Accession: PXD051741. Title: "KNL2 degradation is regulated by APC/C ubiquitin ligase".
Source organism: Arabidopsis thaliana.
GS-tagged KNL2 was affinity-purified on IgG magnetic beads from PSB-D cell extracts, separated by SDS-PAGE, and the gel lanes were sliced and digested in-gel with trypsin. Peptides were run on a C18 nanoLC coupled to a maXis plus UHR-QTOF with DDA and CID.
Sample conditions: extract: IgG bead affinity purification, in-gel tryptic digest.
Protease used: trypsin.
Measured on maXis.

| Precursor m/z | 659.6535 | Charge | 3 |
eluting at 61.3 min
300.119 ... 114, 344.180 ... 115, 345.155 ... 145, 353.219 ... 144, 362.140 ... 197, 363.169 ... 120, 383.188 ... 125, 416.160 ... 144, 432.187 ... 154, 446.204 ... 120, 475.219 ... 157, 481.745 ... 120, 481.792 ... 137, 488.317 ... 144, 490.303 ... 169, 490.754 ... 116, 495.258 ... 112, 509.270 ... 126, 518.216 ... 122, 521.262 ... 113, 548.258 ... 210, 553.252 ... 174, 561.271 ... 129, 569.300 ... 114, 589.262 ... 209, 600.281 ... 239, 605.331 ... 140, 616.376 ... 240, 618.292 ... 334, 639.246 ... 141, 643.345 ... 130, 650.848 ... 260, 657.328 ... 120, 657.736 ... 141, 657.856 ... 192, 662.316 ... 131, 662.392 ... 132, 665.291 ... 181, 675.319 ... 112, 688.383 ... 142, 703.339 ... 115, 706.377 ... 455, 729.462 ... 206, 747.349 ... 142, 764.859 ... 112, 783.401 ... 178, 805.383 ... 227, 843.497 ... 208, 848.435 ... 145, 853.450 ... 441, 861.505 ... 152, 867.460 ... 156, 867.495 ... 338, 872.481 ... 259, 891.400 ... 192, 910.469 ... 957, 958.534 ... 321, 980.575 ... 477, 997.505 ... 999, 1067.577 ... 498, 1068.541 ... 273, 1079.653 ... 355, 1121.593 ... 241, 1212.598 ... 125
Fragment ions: 490.303 -> y4, 605.331 -> y5, 706.377 -> y6, 853.450 -> y7, 910.469 -> y8, 997.505 -> y9, 1068.541 -> y10, 1212.598 -> y12, 345.155 -> b3, 432.187 -> b4, 618.292 -> b6, 688.383 -> y6-18, 764.859 -> y15-17^2+, 600.281 -> b6-18, 747.349 -> b7-18, 891.400 -> b9-18
First choice: LAC(cam)SSVFGSASGFTDMLVK 0.99
Modified residues: carbamidomethylation on C3
Chemical formula: C86H137N21O28S2
Calculated mass: 1975.9383 Da
Mass error: +0.2 ppm
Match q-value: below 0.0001
Order not fixed by the main ion series: L1-C3, S5-V6, G8-S9, M16-K19